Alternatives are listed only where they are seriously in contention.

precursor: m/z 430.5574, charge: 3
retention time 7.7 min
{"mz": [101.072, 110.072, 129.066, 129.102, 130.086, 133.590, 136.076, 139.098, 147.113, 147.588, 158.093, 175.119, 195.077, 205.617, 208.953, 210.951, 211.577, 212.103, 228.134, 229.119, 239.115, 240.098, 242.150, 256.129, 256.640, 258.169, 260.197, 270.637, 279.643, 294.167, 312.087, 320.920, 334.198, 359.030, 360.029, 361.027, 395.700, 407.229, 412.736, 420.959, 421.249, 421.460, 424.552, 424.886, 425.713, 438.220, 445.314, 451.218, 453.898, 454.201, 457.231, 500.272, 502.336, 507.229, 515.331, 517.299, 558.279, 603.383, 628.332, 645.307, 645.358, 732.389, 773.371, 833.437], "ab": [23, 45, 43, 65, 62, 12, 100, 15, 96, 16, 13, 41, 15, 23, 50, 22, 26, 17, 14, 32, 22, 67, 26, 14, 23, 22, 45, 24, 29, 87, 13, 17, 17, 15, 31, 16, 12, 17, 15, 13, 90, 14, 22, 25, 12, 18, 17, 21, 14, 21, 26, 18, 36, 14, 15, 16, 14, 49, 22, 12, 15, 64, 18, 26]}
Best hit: RHYTSQQELK
How sure: 0.99
Mods: none | Formula: C55H88N18O18 | Monoisotopic mass: 1288.6524 Da | Share of listed intensity explained: 51% | Source protein: Disks large-associated protein 1 (DLGAP1, O14490) | Organism: Homo sapiens | Neutral mass: 1288.650 Da
Peak labels:
imm Q: 101.072
imm H: 110.072
y1-H2O: 129.102
y1-NH3: 130.086
imm Y: 136.076
y1: 147.113
b2 2+: 147.588
b3 2+: 229.119
y2: 260.197
b4-H2O 2+: 270.637
b4 2+: 279.643
b2: 294.167
p-H2O 3+: 424.552
p-NH3 3+: 424.886
b7 2+: 451.218
b3: 457.231
y4-NH3: 500.272
b8-NH3 2+: 507.229
y4: 517.299
b4: 558.279
y5-NH3: 628.332
b5: 645.307
y5: 645.358
y6: 732.389
b6: 773.371
y7: 833.437

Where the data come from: Sampled organism(s): Homo sapiens. The sample: strain: U2OS; material: cells; method: Q Exactive HF; fraction: F2. Digestion enzyme: trypsin. Fragmentation used: HCD.